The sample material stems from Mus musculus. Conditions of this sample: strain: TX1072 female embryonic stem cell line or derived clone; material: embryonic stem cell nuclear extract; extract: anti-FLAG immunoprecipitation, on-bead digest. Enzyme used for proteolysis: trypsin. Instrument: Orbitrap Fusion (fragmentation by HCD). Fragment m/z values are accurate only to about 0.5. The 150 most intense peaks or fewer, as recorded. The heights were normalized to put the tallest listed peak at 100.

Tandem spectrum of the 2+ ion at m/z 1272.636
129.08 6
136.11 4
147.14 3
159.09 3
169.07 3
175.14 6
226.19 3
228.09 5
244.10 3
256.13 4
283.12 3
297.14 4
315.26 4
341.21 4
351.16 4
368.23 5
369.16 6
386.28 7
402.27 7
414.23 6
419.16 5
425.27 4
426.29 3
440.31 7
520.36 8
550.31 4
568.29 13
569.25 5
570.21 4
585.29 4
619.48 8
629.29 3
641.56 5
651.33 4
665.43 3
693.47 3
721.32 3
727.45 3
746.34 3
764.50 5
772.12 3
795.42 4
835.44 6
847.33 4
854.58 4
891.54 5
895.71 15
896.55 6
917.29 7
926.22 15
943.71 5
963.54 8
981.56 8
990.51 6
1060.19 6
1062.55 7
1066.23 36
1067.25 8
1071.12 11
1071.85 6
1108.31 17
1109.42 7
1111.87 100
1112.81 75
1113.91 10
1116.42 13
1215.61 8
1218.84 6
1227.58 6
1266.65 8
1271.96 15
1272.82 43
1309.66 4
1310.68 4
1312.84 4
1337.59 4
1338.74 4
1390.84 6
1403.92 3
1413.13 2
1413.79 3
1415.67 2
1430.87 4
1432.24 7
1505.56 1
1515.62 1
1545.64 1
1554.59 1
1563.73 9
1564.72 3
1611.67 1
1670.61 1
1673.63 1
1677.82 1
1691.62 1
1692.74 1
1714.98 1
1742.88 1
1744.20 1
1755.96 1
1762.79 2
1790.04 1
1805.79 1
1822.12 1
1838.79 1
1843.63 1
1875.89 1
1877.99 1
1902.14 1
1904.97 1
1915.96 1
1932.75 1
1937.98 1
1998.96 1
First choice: GIGSVPASLAQPEATCGASEVVTSGQK, 99%
PTMs: none; Formula: C106H178N30O40S; Matched intensity: 22%; Backbone bonds with an ion: 10 of 26; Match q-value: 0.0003; Source protein: Centrosomal protein of 120 kDa (Cep120, Q7TSG1); Protein positions: 421-447; Observed mass: 2543.257 Da; Stretches of unproven order: G1-G3, S4-V5, P6-Q11, P12-E13, T15-C16, G17-V21, S24-Q26
Fragment assignments:
mz,ion
1066.23,y(22)++
1563.73,y(16)
520.36,y(5)
981.56,b(11)
619.48,y(6)
963.54,b(11)-H2O
1266.65,y(13)
402.27,y(4)-NH3
1062.55,y(11)
386.28,a(5)
129.08,y(1)-H2O
835.44,b(10)-H2O
414.23,b(5)
228.09,b(3)
764.50,b(9)-H2O
419.16,y(4)
1338.74,y(14) M+1
1337.59,y(14)
297.14,b(4)-H2O
651.33,b(8)-H2O
1564.72,y(16) M+1
147.14,y(1)